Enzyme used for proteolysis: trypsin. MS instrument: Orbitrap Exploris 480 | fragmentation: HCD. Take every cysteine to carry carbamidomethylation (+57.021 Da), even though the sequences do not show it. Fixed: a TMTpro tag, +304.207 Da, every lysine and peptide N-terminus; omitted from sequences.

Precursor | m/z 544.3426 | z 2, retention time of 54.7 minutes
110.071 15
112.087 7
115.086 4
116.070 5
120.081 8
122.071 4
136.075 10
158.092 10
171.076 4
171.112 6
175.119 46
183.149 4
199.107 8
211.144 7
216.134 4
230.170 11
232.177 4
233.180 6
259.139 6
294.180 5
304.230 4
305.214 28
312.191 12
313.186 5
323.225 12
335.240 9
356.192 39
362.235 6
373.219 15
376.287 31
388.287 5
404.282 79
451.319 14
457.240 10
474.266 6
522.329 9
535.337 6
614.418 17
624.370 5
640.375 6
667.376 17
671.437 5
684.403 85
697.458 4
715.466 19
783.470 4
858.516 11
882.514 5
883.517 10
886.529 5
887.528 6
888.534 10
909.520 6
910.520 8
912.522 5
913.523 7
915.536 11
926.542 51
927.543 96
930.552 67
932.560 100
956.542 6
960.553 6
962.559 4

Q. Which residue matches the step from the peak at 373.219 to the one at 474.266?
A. The peaks are 101.047 apart, matching threonine (T) with residue mass 101.048.

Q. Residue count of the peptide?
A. 7 residues.

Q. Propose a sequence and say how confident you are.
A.
* VPLTPTR [high, 95%]

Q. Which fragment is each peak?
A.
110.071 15 ?
112.087 7 Imm-R-NH3
115.086 4 ?
116.070 5 ?
120.081 8 ?
122.071 4 ?
136.075 10 ?
158.092 10 y1-NH3
171.076 4 ?
171.112 6 ?
175.119 46 y1
183.149 4 ?
199.107 8 ?
211.144 7 ?
216.134 4 ?
230.170 11 ?
232.177 4 ?
233.180 6 ?
259.139 6 y2-NH3
294.180 5 y5++
304.230 4 ?
305.214 28 cleaved tag
312.191 12 internal PLT
313.186 5 ?
323.225 12 ?
335.240 9 ?
356.192 39 y3-NH3
362.235 6 ?
373.219 15 y3
376.287 31 a1
388.287 5 ?
404.282 79 b1
451.319 14 ?
457.240 10 y4-NH3
474.266 6 y4
522.329 9 ?
535.337 6 parent-H2O++
614.418 17 b3
624.370 5 ?
640.375 6 ?
667.376 17 y6-NH3
671.437 5 ?
684.403 85 y6
697.458 4 b4-H2O
715.466 19 b4
783.470 4 ?
858.516 11 ?
882.514 5 ?
883.517 10 ?
886.529 5 ?
887.528 6 ?
888.534 10 ?
909.520 6 ?
910.520 8 ?
912.522 5 ?
913.523 7 ?
915.536 11 ?
926.542 51 ?
927.543 96 ?
930.552 67 ?
932.560 100 ?
956.542 6 ?
960.553 6 ?
962.559 4 ?